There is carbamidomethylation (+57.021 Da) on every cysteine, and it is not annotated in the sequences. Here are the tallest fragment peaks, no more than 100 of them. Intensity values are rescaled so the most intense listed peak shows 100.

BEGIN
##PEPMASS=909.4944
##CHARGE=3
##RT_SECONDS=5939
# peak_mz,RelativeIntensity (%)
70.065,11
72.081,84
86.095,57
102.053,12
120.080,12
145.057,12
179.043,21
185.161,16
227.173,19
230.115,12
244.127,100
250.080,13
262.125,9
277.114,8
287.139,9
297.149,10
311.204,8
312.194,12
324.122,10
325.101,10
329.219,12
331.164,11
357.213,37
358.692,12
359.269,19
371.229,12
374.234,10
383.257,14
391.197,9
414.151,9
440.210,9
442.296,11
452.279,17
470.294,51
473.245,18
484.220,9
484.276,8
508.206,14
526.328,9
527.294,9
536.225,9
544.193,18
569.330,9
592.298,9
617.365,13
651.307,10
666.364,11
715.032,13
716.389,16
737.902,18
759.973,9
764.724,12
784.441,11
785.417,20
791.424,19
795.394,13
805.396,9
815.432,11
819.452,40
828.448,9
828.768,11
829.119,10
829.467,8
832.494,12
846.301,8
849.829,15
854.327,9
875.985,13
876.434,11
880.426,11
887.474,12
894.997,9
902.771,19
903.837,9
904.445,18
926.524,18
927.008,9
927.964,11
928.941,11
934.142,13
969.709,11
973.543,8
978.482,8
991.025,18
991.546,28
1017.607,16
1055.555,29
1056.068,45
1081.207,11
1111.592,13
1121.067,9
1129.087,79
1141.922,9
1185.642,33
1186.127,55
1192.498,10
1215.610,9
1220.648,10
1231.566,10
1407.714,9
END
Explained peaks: 70.065 P immonium; 72.081 V immonium; 86.095 L/I immonium; 120.080 F immonium; 244.127 b3; 329.219 a4; 357.213 b4; 359.269 y3; 452.279 b5-H2O; 470.294 b5; 617.365 b6; 819.452 y15^2; 828.448 y22^3; 875.985 y16^2; 926.524 y17^2; 991.025 y18^2; 1055.555 y19^2; 1111.592 b21-NH3^2; 1129.087 y20^2; 1185.642 y21^2
Likeliest peptide: SGVILFEETLYQSTAAGKPFVEVLK (confidence 90%)
Mods: none
Formula: C127H200N28O38
Precursor mass error: +1.3 ppm
Share of listed intensity explained: 40%
Bond coverage: 9 of 24
Peptide ends: one end was not made by the enzyme
Residues whose order the peaks leave open: S1-V3, Y11-E22, V23-K25

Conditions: Organism: Morus alba. Experimental condition: material: suspension culture cells; extract: total protein, phenol extraction, tryptic digest; treatment: control (unelicited); time: 72 h. Protease used: trypsin. Spectra were recorded on 6550 iFunnel Q-TOF LC/MS using CID fragmentation.